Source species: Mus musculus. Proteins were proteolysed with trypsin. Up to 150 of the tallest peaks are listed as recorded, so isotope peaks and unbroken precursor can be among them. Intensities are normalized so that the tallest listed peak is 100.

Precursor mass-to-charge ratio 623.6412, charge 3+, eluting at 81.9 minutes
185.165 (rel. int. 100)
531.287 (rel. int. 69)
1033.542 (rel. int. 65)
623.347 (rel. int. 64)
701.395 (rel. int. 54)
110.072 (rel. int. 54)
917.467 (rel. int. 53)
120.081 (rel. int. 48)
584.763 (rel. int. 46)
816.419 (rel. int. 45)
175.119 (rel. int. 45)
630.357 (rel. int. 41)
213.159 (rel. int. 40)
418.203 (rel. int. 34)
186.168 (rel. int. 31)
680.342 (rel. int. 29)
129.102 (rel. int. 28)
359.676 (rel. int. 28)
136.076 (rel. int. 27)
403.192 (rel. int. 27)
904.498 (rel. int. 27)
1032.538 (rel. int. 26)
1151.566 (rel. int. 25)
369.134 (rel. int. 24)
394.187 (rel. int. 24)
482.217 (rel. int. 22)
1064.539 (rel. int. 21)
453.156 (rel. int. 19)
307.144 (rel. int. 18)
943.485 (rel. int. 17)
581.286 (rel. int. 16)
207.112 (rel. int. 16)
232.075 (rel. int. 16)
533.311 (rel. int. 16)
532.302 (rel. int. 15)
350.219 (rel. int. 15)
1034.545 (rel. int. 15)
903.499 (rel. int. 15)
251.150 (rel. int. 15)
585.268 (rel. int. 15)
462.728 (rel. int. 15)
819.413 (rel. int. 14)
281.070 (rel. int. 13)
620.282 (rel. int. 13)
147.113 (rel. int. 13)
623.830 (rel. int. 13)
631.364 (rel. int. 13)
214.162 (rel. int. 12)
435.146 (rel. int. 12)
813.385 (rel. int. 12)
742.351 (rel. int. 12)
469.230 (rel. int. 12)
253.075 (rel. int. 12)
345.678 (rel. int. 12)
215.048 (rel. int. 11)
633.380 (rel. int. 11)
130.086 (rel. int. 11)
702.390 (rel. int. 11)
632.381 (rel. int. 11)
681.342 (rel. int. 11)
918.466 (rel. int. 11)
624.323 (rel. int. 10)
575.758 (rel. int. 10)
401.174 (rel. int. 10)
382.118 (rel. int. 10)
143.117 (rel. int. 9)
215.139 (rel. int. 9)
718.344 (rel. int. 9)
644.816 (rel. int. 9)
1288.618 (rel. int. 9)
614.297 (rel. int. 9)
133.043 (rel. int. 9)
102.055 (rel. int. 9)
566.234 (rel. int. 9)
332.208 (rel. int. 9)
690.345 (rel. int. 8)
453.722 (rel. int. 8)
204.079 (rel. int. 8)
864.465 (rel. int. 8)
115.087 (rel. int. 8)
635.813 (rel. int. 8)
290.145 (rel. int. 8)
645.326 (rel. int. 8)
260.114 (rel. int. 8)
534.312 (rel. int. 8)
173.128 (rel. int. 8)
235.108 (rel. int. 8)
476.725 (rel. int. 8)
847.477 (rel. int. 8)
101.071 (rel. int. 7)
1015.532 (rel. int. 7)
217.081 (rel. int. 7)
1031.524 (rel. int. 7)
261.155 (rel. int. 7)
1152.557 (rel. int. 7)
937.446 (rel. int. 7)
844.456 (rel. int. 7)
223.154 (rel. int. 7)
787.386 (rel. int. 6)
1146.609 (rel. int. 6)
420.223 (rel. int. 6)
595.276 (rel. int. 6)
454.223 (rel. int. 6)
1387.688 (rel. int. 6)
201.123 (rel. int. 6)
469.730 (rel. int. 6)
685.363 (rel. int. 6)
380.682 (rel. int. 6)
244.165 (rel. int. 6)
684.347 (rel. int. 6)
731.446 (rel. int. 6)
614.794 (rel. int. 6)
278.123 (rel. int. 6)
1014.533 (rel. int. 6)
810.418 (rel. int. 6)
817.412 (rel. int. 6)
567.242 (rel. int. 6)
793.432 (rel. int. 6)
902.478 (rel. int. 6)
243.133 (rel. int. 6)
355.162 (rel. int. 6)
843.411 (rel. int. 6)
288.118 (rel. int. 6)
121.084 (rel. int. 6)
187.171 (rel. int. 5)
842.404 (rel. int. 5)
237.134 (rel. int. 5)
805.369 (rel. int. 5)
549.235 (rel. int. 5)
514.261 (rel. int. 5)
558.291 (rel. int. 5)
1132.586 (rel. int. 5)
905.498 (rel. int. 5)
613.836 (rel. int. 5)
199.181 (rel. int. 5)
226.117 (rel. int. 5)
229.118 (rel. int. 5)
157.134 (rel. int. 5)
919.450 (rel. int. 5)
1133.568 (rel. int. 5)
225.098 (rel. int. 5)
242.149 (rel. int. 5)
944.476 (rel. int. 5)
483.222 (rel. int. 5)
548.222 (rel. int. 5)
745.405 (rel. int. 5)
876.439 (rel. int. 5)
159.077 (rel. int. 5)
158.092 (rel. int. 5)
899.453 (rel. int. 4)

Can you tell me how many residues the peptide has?
It contains 16 residues.

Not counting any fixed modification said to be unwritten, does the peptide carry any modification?
Yes: carbamidomethylation on C2.

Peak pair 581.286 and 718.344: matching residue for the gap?
Difference 137.058, in line with histidine (H) (residue mass 137.059).

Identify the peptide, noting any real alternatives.
AC[Carbamidomethyl]HLVHSFTDAVIQDR
Estimated confidence: confident, 99%
Alternatives: none

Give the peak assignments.
* 175.119 = y_1
* 290.145 = y_2
* 418.203 = y_3
* 531.287 = y_4
* 630.357 = y_5
* 701.395 = y_6
* 816.419 = y_7
* 917.467 = y_8
* 1064.539 = y_9
* 1151.566 = y_10
* 1288.618 = y_11
* 644.816 = y_11^2+
* 1387.688 = y_12
* 232.075 = b_2
* 369.134 = b_3
* 482.217 = b_4
* 581.286 = b_5
* 718.344 = b_6
* 359.676 = b_6^2+
* 805.369 = b_7
* 403.192 = b_7^2+
* 476.725 = b_8^2+
* 584.763 = b_10^2+
* 620.282 = b_11^2+
* 158.092 = y_1-17
* 401.174 = y_3-17
* 514.261 = y_4-17
* 635.813 = y_11-18^2+
* 810.418 = y_14-18^2+
* 394.187 = b_7-18^2+
* 575.758 = b_10-18^2+
* 204.079 = a_2
* 454.223 = a_4
* 690.345 = a_6
* 185.165 = int(LV-28)
* 207.112 = int(SF-28)
* 213.159 = int(LV)
* 217.081 = int(TD)
* 223.154 = int(HL-28)
* 225.098 = int(HS)
* 235.108 = int(SF)
* 237.134 = int(VH)
* 242.149 = int(IQ)
* 251.150 = int(HL)
* 288.118 = int(TDA)
* 350.219 = int(HLV)
* 101.071 = immonium Q
* 110.072 = immonium H
* 120.081 = immonium F
* 133.043 = immonium C(cam)
* 121.084 = immonium F isotope
* 186.168 = int(LV-28) isotope
* 187.171 = int(LV-28) 2nd isotope
* 214.162 = int(LV) isotope
* 483.222 = b_4 isotope
* 585.268 = b_10^2+ isotope
* 631.364 = y_5 isotope
* 918.466 = y_8 isotope

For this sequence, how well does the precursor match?
The calculated m/z comes out at 623.6406, for an error of +1.0 ppm.